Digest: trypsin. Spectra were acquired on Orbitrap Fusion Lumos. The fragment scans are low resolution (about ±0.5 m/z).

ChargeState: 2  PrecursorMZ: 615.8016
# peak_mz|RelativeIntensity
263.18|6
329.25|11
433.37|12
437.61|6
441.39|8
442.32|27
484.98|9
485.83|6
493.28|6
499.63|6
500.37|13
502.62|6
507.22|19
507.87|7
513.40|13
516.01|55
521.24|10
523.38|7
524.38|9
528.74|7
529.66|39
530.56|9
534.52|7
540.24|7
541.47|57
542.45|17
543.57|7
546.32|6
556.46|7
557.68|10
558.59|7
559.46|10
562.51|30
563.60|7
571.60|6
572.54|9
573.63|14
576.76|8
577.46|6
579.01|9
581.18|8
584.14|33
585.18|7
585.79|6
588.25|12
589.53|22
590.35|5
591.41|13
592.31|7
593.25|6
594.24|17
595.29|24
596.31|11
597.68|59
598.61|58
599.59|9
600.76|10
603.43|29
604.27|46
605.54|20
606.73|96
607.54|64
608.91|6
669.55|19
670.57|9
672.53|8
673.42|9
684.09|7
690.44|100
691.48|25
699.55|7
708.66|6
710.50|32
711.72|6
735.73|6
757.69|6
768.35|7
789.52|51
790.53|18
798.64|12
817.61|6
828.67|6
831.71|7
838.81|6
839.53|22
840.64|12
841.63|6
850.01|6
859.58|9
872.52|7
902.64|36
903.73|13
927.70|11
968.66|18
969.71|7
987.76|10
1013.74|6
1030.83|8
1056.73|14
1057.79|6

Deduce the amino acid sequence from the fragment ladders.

The 2+ precursor at m/z 615.8016 corresponds to a neutral mass of 1229.589 Da.

y series, reading in from the C-terminus, initial value water plus a proton (19.018):
y? 433.37: +414.35 = a gap, not read here
y? 562.51: +129.14 = E
y? 690.44: +127.93 = K/Q
y? 789.52: +99.08 = V
y? 902.64: +113.12 = L/I
Taking the last y ion from MH+ leaves 327.96 = a gap, not read here

b series, reading in from the N-terminus, initial value a proton (1.007):
b? 329.25: +328.24 = a gap, not read here
b? 442.32: +113.07 = L/I
b? 541.47: +99.15 = V
b? 669.55: +128.08 = K/Q
b? 798.64: +129.09 = E
b? 927.70: +129.06 = E
b? 1056.73: +129.03 = E
Mass difference, last b ion to MH+ minus H2O: 155.86 = R

That gives [328.24]LV(K/Q)EEER; these steps do not settle the rest. Read L as L or I.

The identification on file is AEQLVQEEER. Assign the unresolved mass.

AEQ weighs 328.138, for the gap of 328.24.
Its calculated mass is 1229.589 Da, and the precursor gives 1229.589.

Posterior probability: 99%
Ions assigned: 433.37 is y3, 562.51 is y4, 690.44 is y5, 789.52 is y6, 902.64 is y7, 516.01 is y8(2+), 329.25 is b3, 442.32 is b4, 541.47 is b5, 669.55 is b6, 798.64 is b7, 927.70 is b8, 1056.73 is b9, 673.42 is y5-17, 523.38 is b5-18, 524.38 is b5-17, 606.73 is parent-18(2+), 542.45 is b5 13C, 563.60 is y4 13C, 670.57 is b6 13C, 691.48 is y5 13C, 790.53 is y6 13C, 903.73 is y7 13C, 1057.79 is b9 13C